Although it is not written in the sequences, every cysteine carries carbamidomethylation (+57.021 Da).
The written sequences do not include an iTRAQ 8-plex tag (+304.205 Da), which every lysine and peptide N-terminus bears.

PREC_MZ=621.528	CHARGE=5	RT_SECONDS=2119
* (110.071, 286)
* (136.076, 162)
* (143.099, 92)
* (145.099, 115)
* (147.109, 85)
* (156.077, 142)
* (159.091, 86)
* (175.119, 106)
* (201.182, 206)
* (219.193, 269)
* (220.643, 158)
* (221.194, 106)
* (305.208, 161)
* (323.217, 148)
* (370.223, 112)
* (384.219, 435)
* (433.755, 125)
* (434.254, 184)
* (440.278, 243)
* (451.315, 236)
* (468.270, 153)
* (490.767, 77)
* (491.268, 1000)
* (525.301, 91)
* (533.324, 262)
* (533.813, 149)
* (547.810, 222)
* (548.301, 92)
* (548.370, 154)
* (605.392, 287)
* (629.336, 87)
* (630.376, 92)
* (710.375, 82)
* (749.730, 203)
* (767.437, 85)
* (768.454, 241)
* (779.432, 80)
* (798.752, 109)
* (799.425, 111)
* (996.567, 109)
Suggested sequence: YGGQFPARPDNVKFEDVDDVAR
Posterior probability: 60%
Other candidates: something unlisted, probability 40%
Measured neutral mass: 3102.604 Da
Assignments: 136.08 (imm Y), 175.12 (y1), 440.28 (a1), 468.27 (b1), 525.30 (b2), 710.38 (b4), 749.73 (y17+++), 798.75 (y18+++)
Likely interfering peptide: EVPHVDIYGPK/3 at m/z 621.36, with 533.32 (b2), 548.37 (y2), 605.39 (y3), 630.38 (b3), 767.44 (b4), 768.45 (y4), 996.57 (y6)

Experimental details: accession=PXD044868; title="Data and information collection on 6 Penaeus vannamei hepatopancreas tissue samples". Organism: Penaeus vannamei. Digest: trypsin. The instrument used was Q Exactive HF.